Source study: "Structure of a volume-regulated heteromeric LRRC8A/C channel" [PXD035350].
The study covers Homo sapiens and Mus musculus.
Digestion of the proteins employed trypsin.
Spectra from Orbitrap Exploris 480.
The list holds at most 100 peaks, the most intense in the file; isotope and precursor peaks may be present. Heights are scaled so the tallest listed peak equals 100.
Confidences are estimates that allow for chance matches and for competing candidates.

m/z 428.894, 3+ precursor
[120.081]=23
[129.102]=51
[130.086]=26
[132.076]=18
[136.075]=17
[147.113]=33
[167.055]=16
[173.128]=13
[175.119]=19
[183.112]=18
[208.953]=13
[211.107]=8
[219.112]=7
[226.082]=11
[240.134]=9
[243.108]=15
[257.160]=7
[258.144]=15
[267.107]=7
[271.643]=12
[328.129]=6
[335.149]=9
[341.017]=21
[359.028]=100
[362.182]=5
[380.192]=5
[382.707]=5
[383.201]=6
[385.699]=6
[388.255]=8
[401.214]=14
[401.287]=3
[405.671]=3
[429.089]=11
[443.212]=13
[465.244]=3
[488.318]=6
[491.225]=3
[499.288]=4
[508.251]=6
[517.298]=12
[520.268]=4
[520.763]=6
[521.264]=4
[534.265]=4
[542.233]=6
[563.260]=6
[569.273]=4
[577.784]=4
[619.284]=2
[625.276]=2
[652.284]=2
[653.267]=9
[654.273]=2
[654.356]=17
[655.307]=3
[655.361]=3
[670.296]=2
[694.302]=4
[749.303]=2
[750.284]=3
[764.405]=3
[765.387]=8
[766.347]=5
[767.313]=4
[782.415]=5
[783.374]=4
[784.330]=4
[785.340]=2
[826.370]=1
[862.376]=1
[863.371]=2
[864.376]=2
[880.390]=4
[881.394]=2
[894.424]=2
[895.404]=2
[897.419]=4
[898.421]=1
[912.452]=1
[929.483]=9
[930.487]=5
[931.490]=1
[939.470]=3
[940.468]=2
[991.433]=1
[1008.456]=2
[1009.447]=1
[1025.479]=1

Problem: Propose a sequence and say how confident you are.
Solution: LNQFQHELQK
Conf.: almost certain, 99%

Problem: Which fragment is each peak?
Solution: y1 +K = 147.113; y3 +LQ = 388.255; y4 +E = 517.298; y5 +H = 654.356; y6 +Q = 782.415; y7 +F = 929.483; y7 2+ = 465.244; b7 = 897.419; y1-H2O = 129.102; y1-NH3 = 130.086; y2-H2O = 257.160; y2-NH3 = 258.144; y4-H2O = 499.288; y6-H2O = 764.405; y6-NH3 = 765.387; y6-H2O 2+ = 382.707; y6-NH3 2+ = 383.201; y7-NH3 = 912.452; y8-H2O 2+ = 520.268; y8-NH3 2+ = 520.763; y9-NH3 2+ = 577.784; b2-NH3 = 211.107; b7-NH3 = 880.390; int. HEL-H2O = 362.182; int. HEL = 380.192; int. QHEL = 508.251; int. FQHE = 542.233; imm F = 120.081; y8-NH3 2+ iso1 = 521.264; y5 iso1 = 655.361; b7-NH3 iso1 = 881.394; b7 iso1 = 898.421; y7 iso1 = 930.487; y7 iso2 = 931.490

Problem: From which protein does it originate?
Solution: TANK-binding kinase 1-binding protein 1 (TBKBP1, A7MCY6, Homo sapiens), residues 110 to 119 (shared; other genes: 1).

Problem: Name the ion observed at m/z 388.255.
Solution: That peak, m/z 388.255, is y3: the last 3 residues (LQK), charge 1+.

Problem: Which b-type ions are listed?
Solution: b7.

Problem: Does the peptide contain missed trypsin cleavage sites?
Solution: Missed cleavages: none.